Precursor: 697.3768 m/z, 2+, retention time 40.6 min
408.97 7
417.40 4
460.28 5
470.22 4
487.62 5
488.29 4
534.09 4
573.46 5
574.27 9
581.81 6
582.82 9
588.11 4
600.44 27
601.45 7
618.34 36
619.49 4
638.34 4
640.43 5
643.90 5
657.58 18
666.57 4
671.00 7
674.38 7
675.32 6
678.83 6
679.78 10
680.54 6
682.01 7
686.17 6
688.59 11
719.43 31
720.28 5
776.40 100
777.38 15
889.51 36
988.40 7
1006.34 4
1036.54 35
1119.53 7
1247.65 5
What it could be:
* TGAQFLGPYALQK - 99%
PTMs: none; Calculated monoisotopic mass: 1392.7402 Da; Precursor error: -0.8 ppm; Bonds covered: 8 of 12; Neutral mass: 1392.739 Da; Peptide ends: one end was not made by the enzyme
Assignments: 488.29 = b(5)-NH3, 582.82 = y(10)^2, 618.34 = b(6), 619.49 = b(6)+i, 675.32 = b(7), 688.59 = p-H2O^2, 719.43 = y(6), 720.28 = y(6)+i, 776.40 = y(7), 777.38 = y(7)+i, 889.51 = y(8), 988.40 = b(10)-H2O, 1006.34 = b(10), 1036.54 = y(9), 1119.53 = b(11), 1247.65 = b(12)

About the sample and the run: Source species: Verticillium longisporum. Digestion enzyme: trypsin. Instrument: LTQ Orbitrap Velos; fragmentation: CID. Low-resolution MS/MS; allow 0.5 m/z on fragment masses.